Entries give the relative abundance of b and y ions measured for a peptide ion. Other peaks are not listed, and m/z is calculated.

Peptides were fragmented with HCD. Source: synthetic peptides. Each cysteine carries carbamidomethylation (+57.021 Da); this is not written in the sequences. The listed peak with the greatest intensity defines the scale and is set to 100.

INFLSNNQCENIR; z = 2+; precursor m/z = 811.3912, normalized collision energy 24
175.119 15 y1
228.134 45 b2
288.203 6 y2
375.203 74 b3
402.246 12 y3
467.214 1 y7++
488.287 12 b4
524.235 1 y8++
531.289 10 y4
567.751 7 y9++
575.319 4 b5
624.294 8 y10++
691.319 25 y5
697.828 32 y11++
754.849 8 y12++
819.378 15 y6
931.463 3 b8
933.421 21 y7
1047.464 32 y8
1091.494 1 b9
1134.496 100 y9
1220.536 2 b10
1247.580 30 y10
1334.579 1 b11
1394.648 14 y11
1447.663 3 b12
1508.691 1 y12

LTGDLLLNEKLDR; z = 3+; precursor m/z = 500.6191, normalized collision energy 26
175.119 5 y1
215.139 21 b2
272.160 1 b3
290.146 1 y2
387.187 4 b4
387.709 2 y6++
403.230 2 y3
444.251 5 y7++
500.271 90 b5
500.793 71 y8++
557.335 11 y9++
613.356 1 b6
643.359 100 y11++
693.883 61 y12++
774.410 7 y6
887.495 6 y7
1000.579 1 y8

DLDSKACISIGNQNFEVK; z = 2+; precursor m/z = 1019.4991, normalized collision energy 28
147.113 16 y1
229.118 8 b2
246.181 25 y2
344.145 15 b3
375.224 13 y3
431.177 20 b4
522.292 11 y4
559.272 17 b5
630.309 41 b6
636.335 16 y5
790.340 28 b7
804.414 18 y14++
832.391 3 b15++
847.930 75 y15++
878.437 12 y7
896.912 10 b16++
903.424 56 b8
905.444 24 y16++
935.458 87 y8
946.446 3 b17++
961.986 34 y17++
990.456 17 b9
1048.542 31 y9
1103.540 23 b10
1135.574 100 y10
1160.562 3 b11
1248.658 27 y11
1402.663 3 b13
1408.689 35 y12
1479.726 41 y13
1792.817 6 b16

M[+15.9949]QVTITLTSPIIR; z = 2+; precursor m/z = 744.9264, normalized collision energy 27
276.101 50 b2
375.170 62 b3
476.217 17 b4
498.340 16 y4
585.372 20 y5
686.420 27 y6
799.504 28 y7
900.551 92 y8
1013.635 34 y9
1114.683 100 y10
1213.751 49 y11

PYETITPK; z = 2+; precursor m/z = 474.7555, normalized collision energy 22
147.113 3 y1
244.166 33 y2
261.123 43 b2
345.213 12 y3
390.166 18 b3
426.229 1 y7++
458.297 5 y4
491.214 7 b4
559.345 22 y5
604.298 5 b5
688.388 100 y6
705.345 9 b6
802.398 1 b7
851.451 63 y7

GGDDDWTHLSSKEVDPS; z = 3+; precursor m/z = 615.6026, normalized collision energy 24
106.050 5 y1
115.050 18 b2
203.103 100 y2
230.077 21 b3
318.130 9 y3
345.104 10 b4
442.662 1 b8++
460.131 6 b5
499.204 2 b9++
542.720 2 b10++
549.775 10 y10++
600.299 20 y11++
646.210 2 b6
674.336 2 y6
693.338 20 y12++
714.805 3 b13++
750.852 26 y13++
761.368 6 y7
764.339 8 b14++
808.365 36 y14++
821.853 59 b15++
848.400 6 y8
865.879 34 y15++
894.390 1 y16++
961.484 2 y9
1299.560 2 b12

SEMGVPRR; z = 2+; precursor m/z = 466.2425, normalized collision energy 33
175.119 100 y1
217.082 54 b2
264.174 4 y4++
292.685 6 y5++
348.122 5 b3
358.205 79 y6++
405.144 13 b4
428.273 36 y3
584.363 18 y5
715.403 16 y6
757.366 9 b7